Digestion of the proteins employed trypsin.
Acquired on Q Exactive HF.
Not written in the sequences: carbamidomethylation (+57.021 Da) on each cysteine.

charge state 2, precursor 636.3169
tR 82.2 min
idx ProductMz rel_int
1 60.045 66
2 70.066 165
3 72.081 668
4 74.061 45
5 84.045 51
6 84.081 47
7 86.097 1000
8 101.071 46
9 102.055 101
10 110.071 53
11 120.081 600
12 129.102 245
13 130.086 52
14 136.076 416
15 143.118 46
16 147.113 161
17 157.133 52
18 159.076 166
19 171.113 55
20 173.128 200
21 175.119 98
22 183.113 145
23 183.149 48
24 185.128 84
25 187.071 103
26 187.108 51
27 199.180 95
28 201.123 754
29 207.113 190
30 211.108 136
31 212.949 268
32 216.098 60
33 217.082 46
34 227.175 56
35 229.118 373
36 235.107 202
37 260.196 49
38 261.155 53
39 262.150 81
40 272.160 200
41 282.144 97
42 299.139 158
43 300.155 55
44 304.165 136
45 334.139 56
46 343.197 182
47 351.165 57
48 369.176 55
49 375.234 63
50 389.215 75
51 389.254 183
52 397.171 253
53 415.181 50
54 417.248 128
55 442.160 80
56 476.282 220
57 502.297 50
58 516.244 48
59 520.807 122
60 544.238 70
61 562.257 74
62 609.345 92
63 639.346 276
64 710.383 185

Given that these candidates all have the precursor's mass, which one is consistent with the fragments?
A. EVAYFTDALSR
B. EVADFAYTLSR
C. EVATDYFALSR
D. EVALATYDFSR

EVADFAYTLSR (B). How many b and y ions match? 5 for A, 9 for B, 5 for C and 4 for D.

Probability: 0.99
Annotation:
S immonium: 60.045
V immonium: 72.081
T immonium: 74.061
E-18 immonium: 84.045
L/I immonium: 86.097
a1: 102.055
F immonium: 120.081
Y immonium: 136.076
internal-VA-28: 143.118
internal-AD-28: 159.076
internal-VA: 171.113
y1: 175.119
internal-AD: 187.071
a2: 201.123
internal-AY-28: 207.113
b2-18: 211.108
b2: 229.118
internal-AY: 235.107
y2: 262.150
a3: 272.160
b3-18: 282.144
b3: 300.155
internal-ADF: 334.139
y3: 375.234
b4-18: 397.171
b4: 415.181
y4: 476.282
b5-18: 544.238
y5: 639.346
y6: 710.383